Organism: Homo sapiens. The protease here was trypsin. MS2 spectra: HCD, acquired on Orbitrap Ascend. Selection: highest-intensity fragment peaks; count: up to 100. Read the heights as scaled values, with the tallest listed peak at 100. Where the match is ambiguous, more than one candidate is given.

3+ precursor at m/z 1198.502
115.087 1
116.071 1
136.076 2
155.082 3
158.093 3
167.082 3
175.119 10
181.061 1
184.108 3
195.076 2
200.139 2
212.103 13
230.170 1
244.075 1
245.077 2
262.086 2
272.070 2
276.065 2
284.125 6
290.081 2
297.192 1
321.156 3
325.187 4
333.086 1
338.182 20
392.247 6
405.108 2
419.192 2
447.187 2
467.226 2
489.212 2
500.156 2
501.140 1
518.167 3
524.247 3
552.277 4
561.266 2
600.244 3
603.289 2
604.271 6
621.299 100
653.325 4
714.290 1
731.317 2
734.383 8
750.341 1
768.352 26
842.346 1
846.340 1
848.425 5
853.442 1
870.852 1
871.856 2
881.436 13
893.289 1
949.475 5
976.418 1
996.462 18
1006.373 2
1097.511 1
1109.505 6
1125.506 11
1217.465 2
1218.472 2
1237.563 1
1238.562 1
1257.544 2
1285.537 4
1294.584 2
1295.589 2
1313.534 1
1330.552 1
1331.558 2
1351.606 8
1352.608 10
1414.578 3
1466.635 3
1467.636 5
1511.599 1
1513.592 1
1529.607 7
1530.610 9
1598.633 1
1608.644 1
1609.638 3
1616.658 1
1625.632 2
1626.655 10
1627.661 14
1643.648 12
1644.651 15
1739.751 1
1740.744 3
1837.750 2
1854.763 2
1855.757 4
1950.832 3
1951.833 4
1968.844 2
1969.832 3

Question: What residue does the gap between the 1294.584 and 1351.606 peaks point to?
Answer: Peak-to-peak difference 57.022; matches glycine (G), residue mass 57.021.

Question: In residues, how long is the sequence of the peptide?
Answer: 28 residues.

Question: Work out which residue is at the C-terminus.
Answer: That is arginine (R).

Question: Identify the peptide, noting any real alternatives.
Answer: (tmtpro)-SC(cam)TDIDEC(cam)EDNPNIC(cam)DGGQC(cam)TNIPGEYR
Estimated probability: 99%
Alternatives: none found

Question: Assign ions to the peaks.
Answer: 136.076: imm(Y) | 155.082: internal PG | 158.093: y1-NH3 | 175.119: y1 | 184.108: internal NP-CO | 212.103: internal NP | 244.075: internal C(cam)T-H2O | 245.077: internal DE | 262.086: internal C(cam)T | 272.070: internal EC(cam)-H2O | 276.065: internal C(cam)D | 284.125: internal PGE | 290.081: internal EC(cam) | 321.156: y2-NH3 | 325.187: internal PNI | 333.086: internal C(cam)DG | 338.182: y2 | 392.247: b1 | 405.108: internal DEC(cam) | 447.187: internal PGEY | 467.226: y3 | 489.212: internal C(cam)TNI | 524.247: y4 | 552.277: b2 | 600.244: internal PNIC(cam)D | 603.289: y5-H2O | 604.271: y5-NH3 | 621.299: y5 | 653.325: b3 | 734.383: y6 | 750.341: b4-H2O | 768.352: b4 | 848.425: y7 | 853.442: a5 | 881.436: b5 | 949.475: y8 | 996.462: b6 | 1097.511: a7 | 1109.505: y9 | 1125.506: b7 | 1237.563: y10 | 1238.562: y10 isotope | 1257.544: a8 | 1285.537: b8 | 1294.584: y11 | 1295.589: y11 isotope | 1351.606: y12 | 1352.608: y12 isotope | 1414.578: b9 | 1466.635: y13 | 1511.599: b10-H2O | 1529.607: b10 | 1530.610: b10 isotope | 1608.644: y14-H2O | 1609.638: y14-NH3 | 1625.632: b11-H2O | 1626.655: y14 | 1627.661: y14 isotope | 1643.648: b11 | 1644.651: b11 isotope | 1739.751: y15 | 1950.832: y17 | 1951.833: y17 isotope

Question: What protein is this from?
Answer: Fibrillin-1 (FBN1, P35555), residues 1235 to 1262.